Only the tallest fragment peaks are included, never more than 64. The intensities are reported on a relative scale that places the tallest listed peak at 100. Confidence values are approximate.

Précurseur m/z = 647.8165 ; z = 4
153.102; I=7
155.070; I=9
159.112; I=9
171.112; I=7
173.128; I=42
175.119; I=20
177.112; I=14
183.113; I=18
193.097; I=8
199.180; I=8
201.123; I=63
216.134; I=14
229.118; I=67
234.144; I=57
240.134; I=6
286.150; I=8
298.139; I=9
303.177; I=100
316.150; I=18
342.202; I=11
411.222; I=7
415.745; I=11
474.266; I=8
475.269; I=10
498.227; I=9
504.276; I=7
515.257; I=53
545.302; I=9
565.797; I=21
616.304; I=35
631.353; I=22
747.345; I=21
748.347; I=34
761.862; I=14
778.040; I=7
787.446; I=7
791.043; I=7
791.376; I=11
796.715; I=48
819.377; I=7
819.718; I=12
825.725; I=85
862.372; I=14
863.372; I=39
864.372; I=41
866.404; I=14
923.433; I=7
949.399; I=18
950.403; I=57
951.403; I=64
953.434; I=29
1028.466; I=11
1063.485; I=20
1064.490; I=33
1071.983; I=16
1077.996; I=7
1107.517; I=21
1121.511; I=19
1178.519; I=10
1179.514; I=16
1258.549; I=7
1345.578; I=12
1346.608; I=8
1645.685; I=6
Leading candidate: ISGYGRFGLDYNDANDRAVNGVSK
Confidence in the match: uncertain, 45%
Also possible: LSGYGRFGLDYNDANDRAVNGVSK, uncertain, 45%
Observed mass: 2587.237 Da
Assignments for the first candidate: 173.128 = a2+, 183.113 = b2-H2O+, 201.123 = b2+, 216.134 = y2-H2O+, 234.144 = y2+, 240.134 = b3-H2O+, 415.745 = y8++, 504.276 = y5+, 565.797 = y11++, 761.862 = y14++, 796.715 = y22+++, 819.377 = y15++, 825.725 = y23+++

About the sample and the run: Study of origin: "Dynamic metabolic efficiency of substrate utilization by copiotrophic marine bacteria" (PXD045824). Organisms in this study: Alteromonas macleodii and Ruegeria pomeroyi DSS-3. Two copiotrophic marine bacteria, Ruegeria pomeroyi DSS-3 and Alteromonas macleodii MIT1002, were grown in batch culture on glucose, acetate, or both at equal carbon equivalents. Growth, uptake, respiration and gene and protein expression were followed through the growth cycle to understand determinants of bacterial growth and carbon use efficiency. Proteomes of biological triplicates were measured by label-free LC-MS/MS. Sample details: strain: DSS-3; material: cells; medium: acetate. Digestion: trypsin. Mass spectrometer: Orbitrap Fusion.